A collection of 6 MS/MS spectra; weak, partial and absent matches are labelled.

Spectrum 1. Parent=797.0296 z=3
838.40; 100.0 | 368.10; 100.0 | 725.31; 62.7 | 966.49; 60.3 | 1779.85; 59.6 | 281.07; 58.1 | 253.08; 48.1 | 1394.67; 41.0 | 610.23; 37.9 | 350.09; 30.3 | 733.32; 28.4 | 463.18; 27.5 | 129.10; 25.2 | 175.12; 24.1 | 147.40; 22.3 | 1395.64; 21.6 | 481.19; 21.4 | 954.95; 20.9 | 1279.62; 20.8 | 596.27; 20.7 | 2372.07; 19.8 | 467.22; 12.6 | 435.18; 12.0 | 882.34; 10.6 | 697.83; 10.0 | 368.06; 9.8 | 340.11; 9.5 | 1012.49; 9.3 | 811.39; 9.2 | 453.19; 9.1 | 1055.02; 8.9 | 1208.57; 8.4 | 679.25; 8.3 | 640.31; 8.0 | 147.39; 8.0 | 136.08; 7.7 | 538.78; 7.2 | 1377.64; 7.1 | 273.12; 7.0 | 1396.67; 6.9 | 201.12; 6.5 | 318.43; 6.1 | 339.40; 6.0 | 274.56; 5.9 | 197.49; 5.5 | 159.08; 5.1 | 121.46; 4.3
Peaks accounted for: 136.08 immonium Y, 159.08 internal SA, 175.12 y_1, 201.12 internal SL, 253.08 a_2, 281.07 b_2, 340.11 a_3, 350.09 b_3-H2O, 368.10 b_3, 453.19 a_4, 463.18 b_4-H2O, 467.22 y_3, 481.19 b_4, 538.78 y_8-H2O^2+, 596.27 y_4, 610.23 b_5, 640.31 y_10^2+, 679.25 b_6-H2O, 697.83 y_11^2+, 725.31 y_5, 811.39 y_13^2+, 838.40 y_6, 882.34 b_8, 954.95 y_16^2+, 966.49 y_7, 1055.02 y_18^2+, 1208.57 y_9, 1279.62 y_10, 1377.64 y_11-NH3, 1394.67 y_11, 1779.85 y_15
Candidate: C[Pyro-carbamidomethyl]HSLESANIDANQKIEEYER
Confidence: more likely than not

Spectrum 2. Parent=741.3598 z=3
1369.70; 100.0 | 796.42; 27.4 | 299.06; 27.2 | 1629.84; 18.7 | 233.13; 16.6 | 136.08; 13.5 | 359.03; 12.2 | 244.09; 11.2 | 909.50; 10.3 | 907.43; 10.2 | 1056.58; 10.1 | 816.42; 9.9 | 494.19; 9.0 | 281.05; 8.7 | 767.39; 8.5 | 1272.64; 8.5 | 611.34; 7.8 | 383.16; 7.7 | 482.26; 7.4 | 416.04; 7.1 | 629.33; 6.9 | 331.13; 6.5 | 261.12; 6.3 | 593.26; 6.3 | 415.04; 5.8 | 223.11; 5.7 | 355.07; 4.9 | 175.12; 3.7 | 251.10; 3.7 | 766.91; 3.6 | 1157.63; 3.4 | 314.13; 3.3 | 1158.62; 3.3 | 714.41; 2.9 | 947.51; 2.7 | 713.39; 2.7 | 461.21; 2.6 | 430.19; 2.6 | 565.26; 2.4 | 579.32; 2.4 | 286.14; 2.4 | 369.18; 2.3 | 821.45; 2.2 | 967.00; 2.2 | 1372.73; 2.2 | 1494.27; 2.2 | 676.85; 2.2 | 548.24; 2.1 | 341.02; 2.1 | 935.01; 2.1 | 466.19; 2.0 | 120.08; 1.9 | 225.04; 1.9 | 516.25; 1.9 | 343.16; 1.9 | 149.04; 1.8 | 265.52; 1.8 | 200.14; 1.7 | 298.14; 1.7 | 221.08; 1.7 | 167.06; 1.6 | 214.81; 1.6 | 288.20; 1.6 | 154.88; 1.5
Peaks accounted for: 120.08 immonium F, 136.08 immonium Y, 175.12 y_1, 223.11 a_2, 233.13 internal PY-CO, 244.09 internal DQ, 251.10 b_2, 261.12 internal PY, 288.20 y_2, 314.13 internal PDT, 331.13 internal SDQ, 343.16 internal DQV, 430.19 internal SDQV, 461.21 internal PDTF, 466.19 a_4, 494.19 b_4, 565.26 a_5, 579.32 y_9^2+, 593.26 b_5, 611.34 y_4, 676.85 y_11-NH3^2+, 796.42 y_6, 909.50 y_7, 1056.58 y_8, 1157.63 y_9, 1272.64 y_10, 1369.70 y_11, 1629.84 y_13
Candidate: YSDQVPYPDTFIGQWHIR
Confidence: almost certain
Modified residues: none | Molecular formula: C104H144N26O29 | Theoretical neutral mass: 2221.0593 Da | Precursor mass error: -0.8 ppm

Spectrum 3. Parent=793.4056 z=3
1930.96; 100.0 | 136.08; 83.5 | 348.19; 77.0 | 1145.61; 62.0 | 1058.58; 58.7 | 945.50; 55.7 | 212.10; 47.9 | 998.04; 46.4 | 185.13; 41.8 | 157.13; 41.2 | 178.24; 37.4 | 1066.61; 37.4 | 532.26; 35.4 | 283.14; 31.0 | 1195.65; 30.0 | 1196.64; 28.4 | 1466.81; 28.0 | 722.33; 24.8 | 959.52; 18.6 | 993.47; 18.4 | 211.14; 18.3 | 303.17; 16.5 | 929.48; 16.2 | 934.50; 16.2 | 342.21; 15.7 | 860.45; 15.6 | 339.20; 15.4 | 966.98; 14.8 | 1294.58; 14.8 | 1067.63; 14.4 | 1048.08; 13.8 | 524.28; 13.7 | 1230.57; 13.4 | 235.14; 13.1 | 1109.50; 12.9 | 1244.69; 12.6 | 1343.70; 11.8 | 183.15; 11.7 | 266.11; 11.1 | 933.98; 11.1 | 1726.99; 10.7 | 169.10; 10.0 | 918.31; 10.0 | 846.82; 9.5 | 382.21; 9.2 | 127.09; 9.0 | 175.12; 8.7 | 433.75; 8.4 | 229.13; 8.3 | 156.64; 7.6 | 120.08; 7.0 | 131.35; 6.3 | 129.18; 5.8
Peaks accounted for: 136.08 immonium Y, 157.13 a_2, 175.12 y_1, 185.13 b_2, 339.20 internal PLQ, 348.19 b_3, 524.28 internal PLQNA, 532.26 y_4, 993.47 y_7, 1066.61 b_10-NH3, 1294.58 y_10, 1930.96 y_16
Candidate: AIYVPLQNALSVDWM[Oxidation]KPEMR via the M+1 peak
Confidence: more likely than not
Not ruled out: AIYVPLQNALSVDW[Oxidation]MKPEMR via the M+1 peak - less likely
Same sequence; the site is what is uncertain.

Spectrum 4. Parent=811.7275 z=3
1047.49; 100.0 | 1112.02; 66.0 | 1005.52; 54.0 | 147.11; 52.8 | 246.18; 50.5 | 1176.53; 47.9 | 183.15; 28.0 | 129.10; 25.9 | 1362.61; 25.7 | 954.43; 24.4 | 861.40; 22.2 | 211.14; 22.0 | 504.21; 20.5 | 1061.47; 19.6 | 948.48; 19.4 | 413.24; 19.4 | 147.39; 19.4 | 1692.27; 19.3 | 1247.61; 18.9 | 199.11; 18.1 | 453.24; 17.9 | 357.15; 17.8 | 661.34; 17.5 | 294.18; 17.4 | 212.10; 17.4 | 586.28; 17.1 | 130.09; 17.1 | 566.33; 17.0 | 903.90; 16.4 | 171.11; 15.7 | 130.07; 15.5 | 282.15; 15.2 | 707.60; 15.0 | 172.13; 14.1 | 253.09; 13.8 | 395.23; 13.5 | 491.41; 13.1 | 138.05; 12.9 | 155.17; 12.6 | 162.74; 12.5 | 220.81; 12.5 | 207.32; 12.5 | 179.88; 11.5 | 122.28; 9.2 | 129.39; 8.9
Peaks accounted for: 129.10 y_1-H2O, 130.09 y_1-NH3, 147.11 y_1, 171.11 internal PT-CO, 183.15 a_2, 199.11 internal PT, 211.14 b_2, 246.18 y_2, 294.18 b_3-H2O, 395.23 b_4-H2O, 413.24 b_4, 903.90 y_15^2+, 954.43 y_16^2+, 1047.49 y_9, 1112.02 y_19^2+, 1176.53 y_10, 1362.61 y_11
Candidate: LPTTLTNSN[Deamidated]KWEGEDEEEIVK
Confidence: about even
Not ruled out: LPTTLTN[Deamidated]SNKWEGEDEEEIVK - about even
Same sequence; the site is what is uncertain.
From protein: Eukaryotic translation initiation factor 3 subunit J (LOC113505388, A0A7E5WTG1) | Position in protein: 14-34 | Taxon: Trichoplusia ni

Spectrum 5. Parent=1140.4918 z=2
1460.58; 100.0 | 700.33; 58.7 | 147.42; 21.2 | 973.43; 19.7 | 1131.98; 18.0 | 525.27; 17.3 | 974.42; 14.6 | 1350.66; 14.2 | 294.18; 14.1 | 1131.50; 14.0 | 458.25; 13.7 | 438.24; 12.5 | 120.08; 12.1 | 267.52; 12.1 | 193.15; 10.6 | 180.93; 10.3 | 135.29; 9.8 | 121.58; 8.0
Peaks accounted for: 120.08 immonium F, 294.18 y_2, 438.24 y_4, 525.27 y_5, 700.33 b_6, 973.43 b_9, 1131.50 prec-NH3^2+, 1460.58 b_13
Candidate: AREEVDASDENEDFFSGSFK via the M+1 peak
Confidence: highly likely
Modified residues: none | Molecular formula: C97H139N25O39 | Theoretical neutral mass: 2277.9662 Da | From protein: Tubulin-specific chaperone C isoform X2 (LOC113497281, A0A7E5VW48) | Position in protein: 86-105 | Taxon: Trichoplusia ni

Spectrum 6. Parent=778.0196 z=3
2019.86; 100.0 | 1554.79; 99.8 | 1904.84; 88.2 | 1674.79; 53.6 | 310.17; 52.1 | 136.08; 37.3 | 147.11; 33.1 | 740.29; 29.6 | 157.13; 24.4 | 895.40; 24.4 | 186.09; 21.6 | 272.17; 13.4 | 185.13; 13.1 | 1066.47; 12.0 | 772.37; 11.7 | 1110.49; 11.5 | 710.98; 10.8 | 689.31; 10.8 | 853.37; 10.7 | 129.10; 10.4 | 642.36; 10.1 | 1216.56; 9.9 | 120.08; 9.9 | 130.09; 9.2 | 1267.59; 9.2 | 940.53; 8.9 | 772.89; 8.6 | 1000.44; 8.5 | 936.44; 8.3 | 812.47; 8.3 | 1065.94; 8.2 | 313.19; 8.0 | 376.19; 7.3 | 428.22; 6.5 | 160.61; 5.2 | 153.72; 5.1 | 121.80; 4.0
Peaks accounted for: 120.08 immonium F, 129.10 y_1-H2O, 130.09 y_1-NH3, 136.08 immonium Y, 147.11 y_1, 157.13 a_2, 185.13 b_2, 310.17 y_2, 313.19 b_3, 376.19 internal IFD, 428.22 b_4, 689.31 y_5, 772.37 y_12^2+, 895.40 y_14^2+, 1065.94 y_17-NH3^2+, 1674.79 y_13, 1904.84 y_15, 2019.86 y_16
Candidate: IAQDN[Deamidated]DMPRPEIFDSYEYK
Confidence: highly likely
Modified residues: deamidation on N5 | Molecular formula: C103H150N24O36S | Theoretical neutral mass: 2331.0365 Da | Precursor mass error: +0.2 ppm | From protein: Carnitine O-palmitoyltransferase 2, mitochondrial (LOC113497138, A0A7E5VVG3) | Position in protein: 561-579 | Taxon: Trichoplusia ni

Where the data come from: The study covers Spodoptera frugiperda and Trichoplusia ni. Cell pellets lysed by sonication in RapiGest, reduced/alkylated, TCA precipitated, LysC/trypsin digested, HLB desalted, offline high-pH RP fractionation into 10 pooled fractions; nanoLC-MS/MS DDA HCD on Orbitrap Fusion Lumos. The peptides result from digestion with trypsin. These are deconvoluted peaks, so an ion of higher charge, the precursor included, can appear at its 1+ m/z.